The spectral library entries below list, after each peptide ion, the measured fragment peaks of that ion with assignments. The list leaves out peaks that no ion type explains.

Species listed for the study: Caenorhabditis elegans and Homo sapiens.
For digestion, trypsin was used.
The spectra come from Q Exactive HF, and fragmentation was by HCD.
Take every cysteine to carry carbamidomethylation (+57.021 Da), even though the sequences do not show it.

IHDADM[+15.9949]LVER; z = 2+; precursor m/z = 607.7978
    84.045: 11% <E-18 immonium>
    86.097: 27% <L/I immonium>
    102.055: 12% <E immonium>
    110.072: 100% <H immonium>
    112.087: 5% <R-17 immonium>
    158.093: 5% <y(1)-17>
    175.119: 39% <y(1)>
    223.156: 40% <a(2)>
    251.150: 100% <b(2)>
    304.162: 8% <y(2)>
    348.167: 5% <b(3)-18>
    366.178: 21% <b(3)>
    403.229: 5% <y(3)>
    419.204: 7% <b(4)-18>
    439.155: 8% <internal HDAD>
    516.315: 5% <y(4)>
    519.255: 82% <y(9)-64^2>
    542.247: 9% <y(9)-18^2>
    551.254: 74% <y(9)^2>
    575.798: 8% <parent-64^2>
    714.381: 11% <y(6)-64>
    778.375: 6% <y(6)>
    785.417: 32% <y(7)-64>
    849.417: 19% <y(7)>
    900.444: 95% <y(8)-64>
    964.442: 47% <y(8)>
Reliability: very high

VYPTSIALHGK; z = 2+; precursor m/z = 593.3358
    84.081: 52% <K-17 immonium>
    86.097: 92% <L/I immonium>
    110.072: 72% <H immonium>
    129.102: 61% <y(1)-18>
    130.086: 35% <y(1)-17>
    136.076: 100% <Y immonium>
    147.113: 55% <y(1)>
    187.108: 13% <y(2)-17>
    204.135: 11% <y(2)>
    235.144: 74% <a(2)>
    263.139: 10% <b(2)>
    308.171: 12% <internal LHG>
    341.191: 31% <y(3)>
    462.269: 39% <y(9)^2>
    525.313: 11% <y(5)>
    725.431: 27% <y(7)>
    826.484: 25% <y(8)>
    923.534: 28% <y(9)>
Reliability: very high

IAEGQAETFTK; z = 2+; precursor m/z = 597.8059
    84.045: 13% <E-18 immonium>
    84.081: 30% <K-17 immonium>
    86.097: 100% <L/I immonium>
    101.071: 16% <Q immonium>
    102.055: 17% <E immonium>
    120.081: 15% <F immonium>
    129.103: 37% <y(1)-18>
    130.087: 24% <y(1)-17>
    147.113: 53% <y(1)>
    157.133: 31% <a(2)>
    185.128: 31% <b(2)>
    248.159: 9% <y(2)>
    395.227: 8% <y(3)>
    496.278: 8% <y(4)>
    696.352: 7% <y(6)>
    881.442: 10% <y(8)>
    1010.477: 12% <y(9)>
    1081.510: 7% <y(10)>
Reliability: very high

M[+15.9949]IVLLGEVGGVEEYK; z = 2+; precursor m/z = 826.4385
    129.103: 24% <y(1)-18>
    130.087: 19% <y(1)-17>
    136.076: 61% <Y immonium>
    147.113: 31% <y(1)>
    171.113: 9% <internal LG>
    185.165: 12% <internal IV-28>
    197.129: 13% <b(2)-64>
    199.180: 13% <internal LL-28>
    213.160: 18% <internal IV>
    227.175: 13% <internal LL>
    233.132: 75% <a(2)>
    261.127: 67% <b(2)>
    296.197: 14% <b(3)-64>
    310.176: 13% <y(2)>
    332.200: 13% <a(3)>
    360.195: 100% <b(3)>
    473.280: 21% <b(4)>
    568.261: 16% <y(4)>
    781.373: 24% <y(7)>
    880.440: 17% <y(8)>
    1066.508: 45% <y(10)>
    1179.590: 28% <y(11)>
    1292.680: 20% <y(12)>
    1391.736: 9% <y(13)>
Reliability: very high

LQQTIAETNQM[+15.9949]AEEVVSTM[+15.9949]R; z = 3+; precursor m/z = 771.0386
    175.119: 71% <y(1)>
    212.103: 32% <y(3)^2>
    225.124: 22% <b(2)-17>
    242.150: 100% <b(2)>
    370.209: 25% <b(3)>
    423.206: 29% <y(3)>
    446.237: 49% <y(4)-64>
    453.247: 36% <b(4)-18>
    454.229: 26% <b(4)-17>
    510.234: 90% <y(4)>
    545.308: 42% <y(5)-64>
    566.326: 28% <b(5)-18>
    609.303: 65% <y(5)>
    644.373: 32% <y(6)-64>
    708.373: 44% <y(6)>
    773.414: 42% <y(7)-64>
    837.417: 51% <y(7)>
    966.457: 40% <y(8)>
    1037.489: 38% <y(9)>
Reliability: very high

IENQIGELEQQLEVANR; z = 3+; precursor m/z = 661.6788
    158.092: 10% <y(1)-17>
    175.119: 39% <y(1)>
    187.072: 21% <internal GE>
    215.139: 30% <a(2)>
    243.108: 34% <internal NQ>
    243.134: 55% <b(2)>
    257.125: 13% <internal QQ>
    272.135: 12% <y(2)-17>
    289.162: 17% <y(2)>
    300.157: 18% <internal IGE>
    343.172: 9% <y(3)-17>
    353.182: 8% <internal LEQ-18>
    356.190: 9% <internal NQI>
    357.178: 10% <b(3)>
    360.198: 46% <y(3)>
    371.191: 14% <internal LEQ>
    372.151: 11% <internal ENQ>
    429.200: 9% <internal GELE>
    459.268: 69% <y(4)>
    468.210: 8% <b(4)-17>
    470.258: 14% <y(8)-18^2>
    485.235: 38% <b(4)>
    570.307: 14% <y(5)-18>
    588.310: 100% <y(5)>
    598.323: 17% <b(5)>
    701.395: 70% <y(6)>
    767.360: 11% <b(7)-17>
    784.386: 14% <b(7)>
    812.426: 11% <y(7)-17>
    829.452: 34% <y(7)>
    940.489: 14% <y(8)-17>
    957.514: 15% <y(8)>
    1265.596: 17% <b(11)-17>
Reliability: very high